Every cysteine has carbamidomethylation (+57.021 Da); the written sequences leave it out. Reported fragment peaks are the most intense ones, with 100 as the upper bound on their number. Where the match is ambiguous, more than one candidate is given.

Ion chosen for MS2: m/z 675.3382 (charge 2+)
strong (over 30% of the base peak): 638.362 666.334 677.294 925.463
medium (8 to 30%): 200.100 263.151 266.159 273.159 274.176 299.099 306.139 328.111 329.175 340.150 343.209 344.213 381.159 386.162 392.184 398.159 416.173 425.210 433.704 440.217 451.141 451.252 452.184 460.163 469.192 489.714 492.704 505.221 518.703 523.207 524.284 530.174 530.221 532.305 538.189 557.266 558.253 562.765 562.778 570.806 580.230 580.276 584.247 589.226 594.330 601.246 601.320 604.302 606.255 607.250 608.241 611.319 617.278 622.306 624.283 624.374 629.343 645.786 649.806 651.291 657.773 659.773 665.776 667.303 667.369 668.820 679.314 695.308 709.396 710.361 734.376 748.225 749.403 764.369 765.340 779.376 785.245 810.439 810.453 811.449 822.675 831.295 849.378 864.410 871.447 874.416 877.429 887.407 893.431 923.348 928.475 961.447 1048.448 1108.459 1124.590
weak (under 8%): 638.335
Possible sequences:
1. QPAQDTAPTPAPR (secure, 99%)
Elemental formula: C57H92N18O20
Calculated mass: 1348.6735 Da
Precursor error: -8.6 ppm
Explained intensity: 27%
Backbone bonds with an ion: 7 of 12
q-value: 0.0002
Source protein: EH domain-binding protein 1-like protein 1 (EHBP1L1, Q8N3D4)
Location: 293-305
Precursor neutral mass: 1348.662 Da
Residues whose order the peaks leave open: A3-Q4, P8-P10, A11-R13
Ions assigned: {"343.209": "y3 +APR", "638.362": "y6 +PTP", "709.396": "y7 +A", "810.453": "y8 +T", "925.463": "y9 +D", "1124.590": "y11 +AQ", "562.778": "y11++", "611.319": "y12++ +P", "425.210": "b4", "524.284": "y5-NH3", "523.207": "b5-NH3", "695.308": "b7-NH3", "666.334": "prec-H2O++"}

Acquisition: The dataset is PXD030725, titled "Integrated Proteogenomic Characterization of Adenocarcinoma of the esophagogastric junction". Sample species: Homo sapiens. Sample conditions: material: esophagogastric junction tissue. Protein digestion was performed with trypsin. Spectra from autoflex.